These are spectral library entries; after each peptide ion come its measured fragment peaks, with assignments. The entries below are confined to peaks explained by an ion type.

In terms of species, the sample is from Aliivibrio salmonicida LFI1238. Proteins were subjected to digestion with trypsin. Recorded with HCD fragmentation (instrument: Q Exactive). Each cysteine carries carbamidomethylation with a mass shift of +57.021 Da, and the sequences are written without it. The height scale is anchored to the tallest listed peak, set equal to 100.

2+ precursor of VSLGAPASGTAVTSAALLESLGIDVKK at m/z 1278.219
2128.184,65.7 = y22
1960.097,24.9 = y20
1873.062,30.7 = y19
1817.036,16.0 = y18 M+1
1816.041,11.8 = y18
1714.993,34.8 = y17
1643.961,41.5 = y16
1544.890,100.0 = y15
1443.841,47.4 = y14
1356.813,26.6 = y13
1285.768,42.6 = y12
1269.698,11.9 = p-NH3++
1214.740,28.5 = y11
1101.655,35.7 = y10
1065.097,96.6 = y22++ M+1
1064.597,65.8 = y22++
1056.096,21.5 = y22-H2O++ M+1
1055.594,13.1 = y22-H2O++
988.565,41.5 = y9
912.483,10.1 = b11
894.466,9.9 = b11-H2O
859.524,47.7 = y8
772.493,13.9 = y7
659.409,50.7 = y6
602.389,9.8 = y5
489.303,37.7 = y4
485.235,36.6 = internal PASGTA
428.251,25.9 = b5
414.198,14.6 = internal PASGT
410.239,28.4 = b5-H2O
400.255,27.2 = a5
385.208,10.6 = internal GIDV
374.275,35.5 = y3
357.213,22.5 = b4
329.181,68.8 = internal SLGA
317.146,10.2 = internal ASGT
313.151,10.1 = internal PASG
297.155,30.3 = internal GAPA
286.139,16.6 = internal GID
275.207,28.7 = y2
258.145,39.9 = internal SLG
256.129,27.4 = internal PAS
240.134,21.7 = internal APA
238.118,13.0 = internal PAS-H2O
228.170,10.7 = internal VK
201.123,16.3 = internal SL
187.107,19.2 = b2
P(correct): 99%